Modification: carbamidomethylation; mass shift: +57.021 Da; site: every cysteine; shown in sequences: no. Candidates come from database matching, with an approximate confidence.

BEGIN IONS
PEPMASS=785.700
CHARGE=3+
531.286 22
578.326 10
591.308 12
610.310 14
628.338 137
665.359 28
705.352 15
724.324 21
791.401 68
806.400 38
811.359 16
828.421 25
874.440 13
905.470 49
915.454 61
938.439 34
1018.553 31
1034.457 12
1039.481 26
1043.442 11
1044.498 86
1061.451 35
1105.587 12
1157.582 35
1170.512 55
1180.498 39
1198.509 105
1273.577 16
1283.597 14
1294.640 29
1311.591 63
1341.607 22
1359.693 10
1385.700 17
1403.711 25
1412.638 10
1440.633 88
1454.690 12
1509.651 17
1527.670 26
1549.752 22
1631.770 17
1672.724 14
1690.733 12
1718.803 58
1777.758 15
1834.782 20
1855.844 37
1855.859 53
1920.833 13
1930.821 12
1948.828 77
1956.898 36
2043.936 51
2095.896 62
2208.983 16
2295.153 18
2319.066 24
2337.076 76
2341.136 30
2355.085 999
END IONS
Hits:
1) [-17.0265]-QSISTHSSYSHLESYSGNFLK [0.99]
Elemental formula: C104H151N27O36 | Theoretical neutral mass: 2354.0815 Da | Bonds covered: 17 of 20 | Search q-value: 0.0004 | Source protein: Collagen alpha-5(VI) chain (Col6a5, A6H584) | Measured neutral mass: 2354.078 Da
Assigned peaks: y5 578.33, y6 665.36, b7 724.32, b8 811.36, y7 828.42, y8 915.45, b10-H2O 1043.44, y9 1044.50, b10 1061.45, y10 1157.58, a11 1170.51, b11-H2O 1180.50, b11 1198.51, a12 1283.60, y11 1294.64, b12 1311.59, a13 1412.64, b13 1440.63, b14-H2O 1509.65, b14 1527.67, y14 1631.77, b15-H2O 1672.72, b15 1690.73, y15 1718.80, b16 1777.76, b17 1834.78, y16 1855.86, a18 1920.83, b18-H2O 1930.82, b18 1948.83, y17 1956.90, y18 2043.94, b19 2095.90, b20 2208.98, precursor 2355.09

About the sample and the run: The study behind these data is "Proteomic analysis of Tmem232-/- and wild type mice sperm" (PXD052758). The sample comes from Mus musculus. Protein digestion was performed with trypsin. Acquisition was done on timsTOF Pro. Charge deconvolution was applied to those fragments whose charge was readable.